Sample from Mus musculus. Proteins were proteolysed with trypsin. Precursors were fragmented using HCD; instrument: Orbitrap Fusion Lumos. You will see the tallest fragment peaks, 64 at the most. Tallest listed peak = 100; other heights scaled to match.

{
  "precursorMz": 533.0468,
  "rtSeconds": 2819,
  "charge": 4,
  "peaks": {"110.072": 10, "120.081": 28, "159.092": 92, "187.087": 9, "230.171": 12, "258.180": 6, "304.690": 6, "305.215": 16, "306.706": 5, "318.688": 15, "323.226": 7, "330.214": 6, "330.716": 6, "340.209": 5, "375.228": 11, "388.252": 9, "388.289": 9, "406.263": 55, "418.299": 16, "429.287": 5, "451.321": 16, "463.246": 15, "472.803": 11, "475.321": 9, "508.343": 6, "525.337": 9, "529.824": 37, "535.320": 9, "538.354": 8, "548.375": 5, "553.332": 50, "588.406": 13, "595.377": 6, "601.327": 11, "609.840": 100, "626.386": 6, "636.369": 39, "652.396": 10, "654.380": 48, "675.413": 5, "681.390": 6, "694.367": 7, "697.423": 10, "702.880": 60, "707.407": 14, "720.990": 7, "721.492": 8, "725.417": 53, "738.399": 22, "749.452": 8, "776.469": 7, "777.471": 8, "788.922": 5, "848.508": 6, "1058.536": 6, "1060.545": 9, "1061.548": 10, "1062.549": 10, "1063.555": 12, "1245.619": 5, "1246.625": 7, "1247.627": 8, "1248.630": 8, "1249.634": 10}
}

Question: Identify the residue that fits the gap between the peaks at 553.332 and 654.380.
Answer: The gap is 101.048, which matches threonine (T), residue mass 101.048.

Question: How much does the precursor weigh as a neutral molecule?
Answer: 2128.158 Da, obtained as 4 × (m/z − 1.00728).

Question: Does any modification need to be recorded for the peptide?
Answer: Yes, record a TMTpro tag on the N-terminus, carbamidomethylation on C6 and a TMTpro tag on K12.

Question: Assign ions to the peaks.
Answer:
y1: 451.32
y4++: 429.29
y5++: 472.80
y6++: 529.82
y7++: 609.84
y8++: 702.88
y9++: 738.40
y10++: 788.92
b1: 406.26
b2: 553.33
b3: 654.38
b4: 725.42
y7-NH3++: 601.33
y8-NH3++: 694.37
b2-H2O: 535.32
b3-H2O: 636.37
b4-H2O: 707.41
a2: 525.34
a3: 626.39
a4: 697.42
imm. H: 110.07
imm. F: 120.08
imm. W: 159.09
tag ion: 305.22

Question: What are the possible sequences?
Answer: (tmtpro)-TFTAWC(cam)NSHLRK(tmtpro)
Est. probability: 99%
Runners-up: none close
Probable co-eluting peptide: (tmtpro)-AVIMGAPGSGK(tmtpro)/3 at m/z 532.65, with b2 475.32, y2 508.34, b3 588.41, y3 595.38, y4 652.40, y5 749.45, b5 776.47